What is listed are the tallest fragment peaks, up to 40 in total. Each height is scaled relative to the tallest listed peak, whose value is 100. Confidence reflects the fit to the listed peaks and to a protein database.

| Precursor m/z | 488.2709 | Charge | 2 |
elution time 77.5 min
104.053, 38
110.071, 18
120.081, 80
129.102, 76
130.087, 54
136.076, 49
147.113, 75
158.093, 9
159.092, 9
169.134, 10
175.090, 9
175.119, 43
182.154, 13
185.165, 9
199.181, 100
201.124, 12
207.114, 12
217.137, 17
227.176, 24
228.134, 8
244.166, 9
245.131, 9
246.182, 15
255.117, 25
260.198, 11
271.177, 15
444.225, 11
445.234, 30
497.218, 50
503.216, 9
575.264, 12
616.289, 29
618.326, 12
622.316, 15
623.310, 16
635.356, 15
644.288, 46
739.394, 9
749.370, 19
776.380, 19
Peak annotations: 147.113 y1 | 246.182 y2 | 618.326 y6 | 749.370 y7 | 227.176 b2 | 129.102 y1-H2O | 130.087 y1-NH3 | 199.181 a2 | 217.137 int(IM-CO) | 245.131 int(IM) | 104.053 Imm-M | 120.081 Imm-F
First choice: LIMAGN[Ammonia-loss]FVK - 0.55

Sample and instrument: The sample derives from Bombyx mori. The protease here was trypsin. Peptides were fragmented with HCD and the spectra were recorded on Orbitrap Exploris 480.